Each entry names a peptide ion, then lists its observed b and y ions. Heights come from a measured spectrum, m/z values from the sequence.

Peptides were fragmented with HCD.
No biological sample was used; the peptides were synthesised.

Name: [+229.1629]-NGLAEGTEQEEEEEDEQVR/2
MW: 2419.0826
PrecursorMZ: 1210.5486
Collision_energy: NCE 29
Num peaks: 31
175.119 31 y1
274.187 11 y2
344.213 29 b1
401.235 18 b2
402.246 23 y3
514.319 49 b3
531.289 100 y4
585.356 47 b4
646.315 23 y5
714.398 67 b5
771.420 14 b6
775.358 18 y6
872.468 16 b7
904.401 19 y7
1001.510 37 b8
1033.443 25 y8
1129.569 20 b9
1162.486 26 y9
1258.611 25 b10
1291.528 18 y10
1387.654 19 b11
1419.587 26 y11
1516.696 19 b12
1548.630 11 y12
1645.739 15 b13
1649.677 9 y13
1706.699 41 y14
1774.782 11 b14
1835.741 14 y15
1889.809 31 b15
1906.778 18 y16

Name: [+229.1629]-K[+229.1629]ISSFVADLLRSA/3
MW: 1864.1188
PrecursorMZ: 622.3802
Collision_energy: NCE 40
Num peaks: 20
177.087 4 y2
294.218 15 b1^2+
333.188 5 y3
350.760 13 b2^2+
394.276 22 b3^2+
437.792 20 b4^2+
446.272 5 y4
511.326 34 b5^2+
559.356 48 y5
560.860 27 b6^2+
587.428 6 b1
596.379 9 b7^2+
653.892 100 b8^2+
674.383 11 y6
710.434 17 b9^2+
745.420 18 y7
844.489 10 y8
991.557 6 y9
1165.621 13 y11
1278.705 6 y12

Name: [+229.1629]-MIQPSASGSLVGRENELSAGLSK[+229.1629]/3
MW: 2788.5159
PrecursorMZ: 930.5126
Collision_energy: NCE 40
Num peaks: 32
361.211 100 b1
376.276 49 y1
463.308 28 y2
474.295 56 b2
576.392 8 y3
602.353 57 b3
633.413 19 y4
704.450 12 y5
745.412 2 y12^2+
757.422 2 b13^2+
786.438 7 b5
791.482 17 y6
794.946 1 y13^2+
857.475 5 b6
904.567 10 y7
923.515 2 y16^2+
943.486 4 b16^2+
944.507 4 b7
967.031 2 y17^2+
1001.529 4 b8
1002.550 4 y18^2+
1033.609 4 y8
1043.544 2 b18^2+
1088.561 7 b9
1094.592 21 y20^2+
1107.573 3 b20^2+
1147.652 4 y9
1158.621 4 y21^2+
1201.645 6 b10
1215.163 5 y22^2+
1276.695 4 y10
1300.713 5 b11

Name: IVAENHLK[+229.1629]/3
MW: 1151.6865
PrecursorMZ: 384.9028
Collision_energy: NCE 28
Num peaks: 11
213.160 9 b2
313.713 15 y3^2+
370.734 17 y4^2+
376.276 25 y1
435.256 8 y5^2+
470.774 100 y6^2+
489.360 21 y2
520.309 50 y7^2+
626.419 5 y3
664.341 1 b6
740.462 2 y4

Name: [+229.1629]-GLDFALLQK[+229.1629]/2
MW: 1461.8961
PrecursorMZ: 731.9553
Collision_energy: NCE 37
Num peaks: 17
287.192 20 b1
376.276 42 y1
400.276 15 b2
401.273 2 y5^2+
504.334 39 y2
515.303 100 b3
617.418 34 y3
662.371 29 b4
730.502 22 y4
733.408 52 b5
801.540 18 y5
846.492 51 b6
948.608 36 y6
959.576 29 b7
1063.635 11 y7
1087.635 13 b8
1176.719 4 y8